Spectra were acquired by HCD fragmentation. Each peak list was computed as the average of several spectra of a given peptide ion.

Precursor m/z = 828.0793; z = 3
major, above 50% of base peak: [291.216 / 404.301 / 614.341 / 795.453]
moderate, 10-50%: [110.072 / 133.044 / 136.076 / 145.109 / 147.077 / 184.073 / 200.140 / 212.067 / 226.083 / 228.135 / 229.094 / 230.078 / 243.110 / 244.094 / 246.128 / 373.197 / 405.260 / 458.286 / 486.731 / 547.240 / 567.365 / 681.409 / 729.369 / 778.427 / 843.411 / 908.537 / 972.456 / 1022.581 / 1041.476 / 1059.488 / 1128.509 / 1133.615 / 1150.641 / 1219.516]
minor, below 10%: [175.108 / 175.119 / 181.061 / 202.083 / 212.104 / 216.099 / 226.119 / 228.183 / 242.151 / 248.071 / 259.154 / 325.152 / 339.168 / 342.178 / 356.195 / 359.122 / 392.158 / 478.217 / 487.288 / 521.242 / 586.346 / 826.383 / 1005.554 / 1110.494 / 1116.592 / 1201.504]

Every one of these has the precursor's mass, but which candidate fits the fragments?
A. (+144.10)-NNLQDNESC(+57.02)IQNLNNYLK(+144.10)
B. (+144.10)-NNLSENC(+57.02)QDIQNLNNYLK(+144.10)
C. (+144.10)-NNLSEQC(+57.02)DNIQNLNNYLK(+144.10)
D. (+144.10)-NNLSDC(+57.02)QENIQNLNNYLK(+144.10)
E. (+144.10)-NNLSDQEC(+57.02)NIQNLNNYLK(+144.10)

A, peptide (+144.10)-NNLQDNESC(+57.02)IQNLNNYLK(+144.10). How many b and y ions does each candidate match? 16 for A, 11 for B, 11 for C, 11 for D and 11 for E.

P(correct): 99%
Fragment ions:
- 291.22: y1+
- 404.30: y2+
- 795.45: y5+
- 614.34: b4+
- 729.37: b5+
- 136.08: immonium Y
- 972.46: b7+
- 567.37: y3+
- 843.41: b6+
- 1022.58: y7+
- 681.41: y4+
- 229.09: internal-NN
- 908.54: y6+
- 228.14: internal-NL
- 373.20: b2+
- 230.08: internal-DN
- 145.11: whole tag
- 1133.62: y8-NH3+
- 458.29: a3+
- 1059.49: b8+
- 1219.52: b9+
- 200.14: internal-NL-CO
- 1041.48: b8-H2O+
- 133.04: immonium C(cam)
- 244.09: internal-QD
- 243.11: internal-QN
- 1150.64: y8+
- 778.43: y5-NH3+
- 242.15: internal-LQ
- 259.15: b1+
- 1201.50: b9-H2O+
- 1005.55: y7-NH3+
- 248.07: internal-SC(+57.02)
- 216.10: internal-QD-CO
- 392.16: internal-NNY
- 359.12: internal-DNE
- 342.18: internal-NLN
- 202.08: internal-DN-CO
- 356.20: internal-NLQ
- 826.38: b6-NH3+
- 586.35: a4+